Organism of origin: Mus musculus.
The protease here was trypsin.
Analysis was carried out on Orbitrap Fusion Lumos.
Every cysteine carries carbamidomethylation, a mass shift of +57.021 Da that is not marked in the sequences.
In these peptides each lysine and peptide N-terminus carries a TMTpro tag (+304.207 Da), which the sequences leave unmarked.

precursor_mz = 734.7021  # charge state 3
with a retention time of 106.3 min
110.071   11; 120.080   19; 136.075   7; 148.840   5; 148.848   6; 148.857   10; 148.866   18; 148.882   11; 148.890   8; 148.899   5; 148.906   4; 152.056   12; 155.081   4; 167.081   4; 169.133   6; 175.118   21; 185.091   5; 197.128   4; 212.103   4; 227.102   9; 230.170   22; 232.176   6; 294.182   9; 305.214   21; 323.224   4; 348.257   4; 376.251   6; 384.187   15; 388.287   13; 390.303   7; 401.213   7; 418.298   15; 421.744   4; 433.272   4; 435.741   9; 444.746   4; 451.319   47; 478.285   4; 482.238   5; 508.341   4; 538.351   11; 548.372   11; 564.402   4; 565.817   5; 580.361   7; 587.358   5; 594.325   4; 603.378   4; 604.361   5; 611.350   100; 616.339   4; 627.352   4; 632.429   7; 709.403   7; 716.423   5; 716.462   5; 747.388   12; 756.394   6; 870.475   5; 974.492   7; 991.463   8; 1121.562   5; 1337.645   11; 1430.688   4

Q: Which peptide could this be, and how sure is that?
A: RGS[+79.9663]GPEIFTFDPLPER (prob. 0.99)

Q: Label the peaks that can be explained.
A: [(611.350, "y5"), (305.214, "whole tag"), (175.118, "y1"), (120.080, "immonium F"), (384.187, "y3-NH3"), (747.388, "b11-H3PO4(2+)"), (435.741, "b6-H3PO4(2+)"), (294.182, "b3-H3PO4(2+)"), (974.492, "y8"), (401.213, "y3"), (587.358, "b3-H3PO4"), (565.817, "b8-H3PO4(2+)"), (870.475, "b6-H3PO4"), (1121.562, "y9"), (616.339, "b9-H3PO4(2+)"), (594.325, "y5-NH3")]

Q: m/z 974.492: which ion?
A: At m/z 974.492 the ion is y8, which denotes the last 8 residues (TFDPLPER), charge 1+.

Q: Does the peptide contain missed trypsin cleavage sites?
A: The number of missed sites is 1: after R1.